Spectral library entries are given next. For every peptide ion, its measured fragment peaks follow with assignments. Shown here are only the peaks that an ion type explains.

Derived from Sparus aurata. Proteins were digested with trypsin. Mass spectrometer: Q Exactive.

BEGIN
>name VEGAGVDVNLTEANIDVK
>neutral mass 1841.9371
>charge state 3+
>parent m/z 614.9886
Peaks
    129.102 : 100 y1-H2O
    130.086 : 45 y1-NH3
    147.112 : 77 y1
    186.086 : 17 int GAG
    201.122 : 69 a2
    228.133 : 16 int AGV
    229.117 : 44 b2
    246.180 : 25 y2
    272.123 : 15 int GVD
    286.138 : 22 b3
    329.144 : 12 int DVN
    343.160 : 14 int NID
    361.207 : 24 y3
    414.197 : 17 b5
    513.267 : 15 b6
    628.291 : 28 b7
    659.369 : 41 y6
    788.413 : 47 y7
    841.404 : 11 b9
    889.459 : 63 y8
    1002.544 : 12 y9
END
Assignment confidence: confident

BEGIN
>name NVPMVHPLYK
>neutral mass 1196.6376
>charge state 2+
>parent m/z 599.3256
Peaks
    84.081 : 20 immonium K-NH3
    86.096 : 37 immonium L/I
    87.055 : 6 a1
    104.053 : 4 immonium M
    110.071 : 20 immonium H
    129.102 : 25 y1-H2O
    130.086 : 12 y1-NH3
    136.075 : 13 immonium Y
    147.112 : 25 y1
    169.132 : 4 int VP-CO
    183.148 : 5 int PL-CO
    186.123 : 100 a2
    197.127 : 3 int VP
    201.104 : 17 int PM-CO
    211.143 : 5 int PL
    214.117 : 14 b2
    229.099 : 16 int PM
    235.118 : 3 int HP
    292.164 : 3 y2-H2O
    310.174 : 12 y2
    328.166 : 7 int VPM
    374.204 : 3 int PLY
    423.258 : 2 y3
    444.242 : 3 y7++
    465.225 : 16 int PMVH
    492.767 : 41 y8++
    520.310 : 34 y4
    562.281 : 2 int PMVHP
    657.367 : 10 y5
    675.360 : 7 int PMVHPL
    756.435 : 14 y6
    887.475 : 10 y7
    984.527 : 36 y8
END
Assignment confidence: confident

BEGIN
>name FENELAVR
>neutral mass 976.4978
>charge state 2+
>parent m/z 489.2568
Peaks
    72.081 : 28 immonium V
    84.044 : 9 immonium E-H2O
    86.096 : 60 immonium L/I
    87.055 : 4 immonium N
    102.055 : 13 immonium E
    112.086 : 2 immonium R-NH3
    120.080 : 100 immonium F
    143.117 : 3 int AV-CO
    157.132 : 1 int LA-CO
    158.091 : 2 y1-NH3
    171.112 : 2 int AV
    175.118 : 16 y1
    185.127 : 1 int LA
    215.138 : 3 int EL-CO
    216.096 : 2 int EN-CO
    225.122 : 1 int EL-H2O
    226.081 : 3 int EN-H2O
    243.132 : 2 int EL
    244.091 : 5 int EN
    249.122 : 35 a2
    257.159 : 2 y2-NH3
    274.185 : 4 y2
    277.116 : 13 b2
    345.222 : 11 y3
    357.174 : 3 int NEL
    391.158 : 2 b3
    428.211 : 1 int NELA
    458.305 : 11 y4
    569.338 : 1 y5-H2O
    587.347 : 7 y5
    684.363 : 3 y6-NH3
    701.389 : 31 y6
    812.419 : 2 y7-H2O
    813.408 : 3 y7-NH3
    830.430 : 7 y7
END
Assignment confidence: confident

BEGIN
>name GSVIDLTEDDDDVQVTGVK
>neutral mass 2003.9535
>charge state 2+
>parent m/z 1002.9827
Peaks
    147.112 : 27 y1
    157.096 : 15 int GV
    201.121 : 12 int VT
    226.117 : 97 b3-H2O
    244.128 : 61 b3
    258.142 : 16 int VTG
    303.201 : 24 y3
    328.186 : 24 int VID
    329.216 : 14 a4
    343.160 : 14 int DVQ
    357.211 : 18 b4
    404.249 : 63 y4
    454.227 : 35 b5-H2O
    472.238 : 21 b5
    503.317 : 25 y5
    567.310 : 24 b6-H2O
    631.374 : 33 y6
    730.441 : 30 y7
    1075.526 : 24 y10
    1190.549 : 56 y11
    1319.589 : 63 y12
    1420.635 : 100 y13
    1533.716 : 35 y14
    1630.725 : 25 y15-H2O
    1648.740 : 57 y15
END
Assignment confidence: confident

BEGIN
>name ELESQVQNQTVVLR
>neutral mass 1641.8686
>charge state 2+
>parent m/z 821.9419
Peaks
    158.091 : 4 y1-NH3
    175.118 : 37 y1
    183.112 : 5 int TV-H2O
    189.086 : 4 int ES-CO
    198.086 : 8 int SQ-H2O
    199.070 : 10 int ES-H2O
    200.138 : 3 int QV-CO
    201.122 : 3 int TV
    215.138 : 55 a2
    216.097 : 29 int SQ
    217.081 : 13 int ES
    225.122 : 31 b2-H2O
    228.133 : 6 int QV
    243.108 : 4 int QN
    243.133 : 29 b2
    288.201 : 27 y2
    315.165 : 7 int SQV
    327.128 : 22 int ESQ-H2O
    330.164 : 3 int LES
    345.139 : 13 int ESQ
    354.164 : 22 b3-H2O
    372.174 : 14 b3
    387.269 : 46 y3
    441.194 : 8 b4-H2O
    444.207 : 4 int ESQV
    458.222 : 7 int LESQ
    459.205 : 4 b4
    486.338 : 14 y4
    559.271 : 3 a5
    569.254 : 14 b5-H2O
    583.833 : 3 y10-H2O++
    587.266 : 6 b5
    587.385 : 19 y5
    668.323 : 7 b6-H2O
    686.336 : 4 b6
    715.442 : 17 y6
    812.463 : 3 y7-NH3
    829.485 : 46 y7
    939.528 : 6 y8-H2O
    940.515 : 16 y8-NH3
    957.542 : 100 y8
    1039.589 : 5 y9-NH3
    1056.610 : 68 y9
    1167.640 : 5 y10-NH3
    1184.669 : 17 y10
    1254.681 : 6 y11-NH3
    1271.702 : 38 y11
    1400.751 : 11 y12
END
Assignment confidence: confident

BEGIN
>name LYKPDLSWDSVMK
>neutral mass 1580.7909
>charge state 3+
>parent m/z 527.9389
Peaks
    129.102 : 100 y1-H2O
    130.086 : 25 y1-NH3
    136.075 : 79 immonium Y
    147.112 : 41 y1
    159.091 : 41 immonium W
    249.158 : 20 a2
    277.153 : 4 b2
    278.152 : 24 y2
    284.123 : 7 int DSV-H2O
    302.133 : 7 int DSV
    326.169 : 9 int PDL
    341.180 : 5 int KPD
    374.668 : 4 y6-NH3++
    377.219 : 4 y3
    389.145 : 4 int SWD
    413.199 : 6 int PDLS
    454.263 : 5 int KPDL
    464.251 : 17 y4
    579.278 : 27 y5
    589.333 : 5 a5
    617.327 : 6 b5
    653.325 : 5 y11++
    730.412 : 5 b6
    765.356 : 18 y6
    817.439 : 5 b7
    852.386 : 12 y7
    965.474 : 5 y8
    1177.550 : 20 y10
END
Assignment confidence: confident